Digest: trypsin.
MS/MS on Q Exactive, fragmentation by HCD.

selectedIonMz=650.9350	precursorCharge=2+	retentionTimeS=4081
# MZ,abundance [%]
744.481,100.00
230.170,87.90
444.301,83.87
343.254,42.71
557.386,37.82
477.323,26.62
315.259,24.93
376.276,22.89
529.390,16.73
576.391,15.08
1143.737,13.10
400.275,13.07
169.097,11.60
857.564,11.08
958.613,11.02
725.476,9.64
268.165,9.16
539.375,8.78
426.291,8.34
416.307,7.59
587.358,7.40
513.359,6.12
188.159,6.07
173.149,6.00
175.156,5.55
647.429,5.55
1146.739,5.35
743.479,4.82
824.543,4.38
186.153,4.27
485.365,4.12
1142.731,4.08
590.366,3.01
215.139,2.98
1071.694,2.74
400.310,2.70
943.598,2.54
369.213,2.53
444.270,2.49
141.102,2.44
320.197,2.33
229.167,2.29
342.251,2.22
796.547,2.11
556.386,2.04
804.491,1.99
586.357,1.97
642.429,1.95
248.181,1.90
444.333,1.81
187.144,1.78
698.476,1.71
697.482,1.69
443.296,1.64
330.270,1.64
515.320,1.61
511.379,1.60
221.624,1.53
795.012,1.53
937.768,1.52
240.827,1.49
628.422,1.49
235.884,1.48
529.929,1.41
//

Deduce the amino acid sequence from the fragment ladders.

Charge 2+ and m/z 650.9350 put the neutral mass of the precursor at 1299.855 Da.

The y ladder begins at 19.018 (water plus a proton) and is read from the C-terminus:
y1 376.276: +357.258 = K(+229.16)
y2 477.323: +101.047 = T
y3 576.391: +99.068 = V
y4 647.429: +71.038 = A
y5 744.481: +97.052 = P
y6 857.564: +113.083 = L/I
y7 958.613: +101.049 = T
Taking the last y ion from MH+ leaves 342.25 = L/I with the terminal +229.16

b series, read from the N-terminus, beginning at a proton (1.007):
b1 343.254: +342.247 = L/I with the terminal +229.16
b2 444.301: +101.047 = T
b3 557.386: +113.085 = L/I
b5 725.476: +168.090 = possibly A + P (order not shown)
b6 824.543: +99.067 = V
Last b ion to whole peptide (MH+, less water): 458.31 = possibly K(+229.16) + T (order not shown)

Sequence matched: [TMT6plex]-LTIPAVTK[TMT6plex] (theoretical mass 1299.853 Da). Caveat: nothing in these steps tells L from I.

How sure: confident, 99%
Fragment assignments: 744.481 = y(5); 230.170 = cleaved tag; 444.301 = b(2); 343.254 = b(1); 557.386 = b(3); 477.323 = y(2); 315.259 = a(1); 376.276 = y(1); 529.390 = a(3); 576.391 = y(3); 169.097 = int(PA); 857.564 = y(6); 958.613 = y(7); 725.476 = b(5); 268.165 = int(PAV); 539.375 = b(3)-H2O; 426.291 = b(2)-H2O; 416.307 = a(2); 647.429 = y(4); 824.543 = b(6); 215.139 = int(TI); 369.213 = int(PAVT); 141.102 = int(PA-CO); 796.547 = a(6); 187.144 = int(TI-CO); 697.482 = a(5)